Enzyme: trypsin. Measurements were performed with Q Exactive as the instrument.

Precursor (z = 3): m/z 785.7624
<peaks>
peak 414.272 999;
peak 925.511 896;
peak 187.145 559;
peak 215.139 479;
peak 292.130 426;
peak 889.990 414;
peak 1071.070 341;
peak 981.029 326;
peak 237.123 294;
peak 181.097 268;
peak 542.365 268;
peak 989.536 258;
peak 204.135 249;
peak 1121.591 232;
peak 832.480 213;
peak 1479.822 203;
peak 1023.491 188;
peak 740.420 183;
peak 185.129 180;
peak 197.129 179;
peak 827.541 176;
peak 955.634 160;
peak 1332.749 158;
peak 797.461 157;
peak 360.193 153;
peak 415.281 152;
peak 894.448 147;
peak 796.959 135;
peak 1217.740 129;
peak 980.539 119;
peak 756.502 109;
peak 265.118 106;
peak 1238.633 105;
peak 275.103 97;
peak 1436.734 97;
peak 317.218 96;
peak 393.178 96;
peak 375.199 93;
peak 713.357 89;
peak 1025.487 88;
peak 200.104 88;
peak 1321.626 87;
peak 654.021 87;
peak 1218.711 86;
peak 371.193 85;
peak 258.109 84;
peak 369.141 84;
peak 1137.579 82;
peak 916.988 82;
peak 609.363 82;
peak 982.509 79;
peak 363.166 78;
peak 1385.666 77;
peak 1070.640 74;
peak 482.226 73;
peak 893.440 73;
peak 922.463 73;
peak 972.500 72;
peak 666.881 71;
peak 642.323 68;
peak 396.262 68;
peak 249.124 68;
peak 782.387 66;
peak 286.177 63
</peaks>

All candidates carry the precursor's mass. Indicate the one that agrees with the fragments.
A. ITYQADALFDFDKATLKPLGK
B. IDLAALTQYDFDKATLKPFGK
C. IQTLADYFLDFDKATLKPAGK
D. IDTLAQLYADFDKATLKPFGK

ITYQADALFDFDKATLKPLGK, candidate A. The b and y ion matches total 21 for A, 3 for B, 2 for C and 3 for D.

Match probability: 99%
Marked peaks: 204.135 y2 | 317.218 y3 | 414.272 y4 | 542.365 y5 | 756.502 y7 | 827.541 y8 | 955.634 y9 | 1217.740 y11 | 609.363 y11++ | 1332.749 y12 | 666.881 y12++ | 1479.822 y13 | 740.420 y13++ | 796.959 y14++ | 832.480 y15++ | 889.990 y16++ | 925.511 y17++ | 989.536 y18++ | 1071.070 y19++ | 1121.591 y20++ | 215.139 b2 | 396.262 y4-H2O | 916.988 y17-NH3++ | 980.539 y18-H2O++ | 981.029 y18-NH3++ | 197.129 b2-H2O | 360.193 b3-H2O | 187.145 a2 | 185.129 int(AL) | 200.104 int(QA) | 237.123 int(TY-CO) | 258.109 int(ADA) | 265.118 int(TY) | 286.177 int(ATL) | 292.130 int(YQ) | 363.166 int(YQA) | 371.193 int(ADAL) | 393.178 int(TYQ) | 797.461 y14++ isotope